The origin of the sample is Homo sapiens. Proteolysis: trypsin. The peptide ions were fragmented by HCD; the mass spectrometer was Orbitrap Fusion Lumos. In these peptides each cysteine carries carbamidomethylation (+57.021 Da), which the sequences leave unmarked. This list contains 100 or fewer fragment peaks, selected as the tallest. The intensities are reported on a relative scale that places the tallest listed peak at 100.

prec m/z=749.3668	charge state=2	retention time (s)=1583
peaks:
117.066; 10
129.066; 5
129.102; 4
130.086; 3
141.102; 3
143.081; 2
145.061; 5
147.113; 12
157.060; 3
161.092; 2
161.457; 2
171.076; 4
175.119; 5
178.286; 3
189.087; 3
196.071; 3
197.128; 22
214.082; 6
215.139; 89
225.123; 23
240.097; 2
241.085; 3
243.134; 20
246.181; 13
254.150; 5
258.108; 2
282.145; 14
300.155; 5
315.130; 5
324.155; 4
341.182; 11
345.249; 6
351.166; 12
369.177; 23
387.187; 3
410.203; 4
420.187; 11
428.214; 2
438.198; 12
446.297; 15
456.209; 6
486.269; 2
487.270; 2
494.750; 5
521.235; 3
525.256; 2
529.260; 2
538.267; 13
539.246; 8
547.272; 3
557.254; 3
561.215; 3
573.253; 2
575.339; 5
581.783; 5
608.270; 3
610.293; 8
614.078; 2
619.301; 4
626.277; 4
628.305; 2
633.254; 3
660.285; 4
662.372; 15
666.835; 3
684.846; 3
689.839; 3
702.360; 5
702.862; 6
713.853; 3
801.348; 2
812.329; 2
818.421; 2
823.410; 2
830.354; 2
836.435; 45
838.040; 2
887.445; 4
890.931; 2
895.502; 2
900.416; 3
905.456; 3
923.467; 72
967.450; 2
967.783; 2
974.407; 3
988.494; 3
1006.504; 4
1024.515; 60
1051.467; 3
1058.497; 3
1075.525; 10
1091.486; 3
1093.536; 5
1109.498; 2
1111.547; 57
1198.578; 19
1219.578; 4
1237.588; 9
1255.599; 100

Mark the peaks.
  117.066 int. GS-CO
  129.102 y1-H2O
  130.086 y1-NH3
  145.061 int. GS
  147.113 y1
  161.092 int. ST-CO
  171.076 int. ST-H2O
  189.087 int. ST
  215.139 a2
  225.123 b2-H2O
  243.134 b2
  246.181 y2
  282.145 b3-H2O
  300.155 b3
  345.249 y3
  369.177 b4-H2O
  387.187 b4
  410.203 y8-NH3++
  446.297 y4
  456.209 b5-H2O
  547.272 y11-H2O++
  557.254 b6-H2O
  575.339 y5
  619.301 y13-H2O++
  628.305 y13++
  662.372 y6
  684.846 y14++
  818.421 y8-H2O
  836.435 y8
  905.456 y9-H2O
  923.467 y9
  1006.504 y10-H2O
  1024.515 y10
  1093.536 y11-H2O
  1111.547 y11
  1198.578 y12
  1237.588 y13-H2O
  1255.599 y13

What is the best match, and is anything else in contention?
{"EIGSSTSSSSETVVK": "confident"}

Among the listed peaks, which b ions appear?
b2, b3 and b4.

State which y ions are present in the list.
y1, y2, y3, y4, y5, y6, y8, y9, y10, y11, y12, y13 and y14.

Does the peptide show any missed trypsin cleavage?
Missed sites: 0.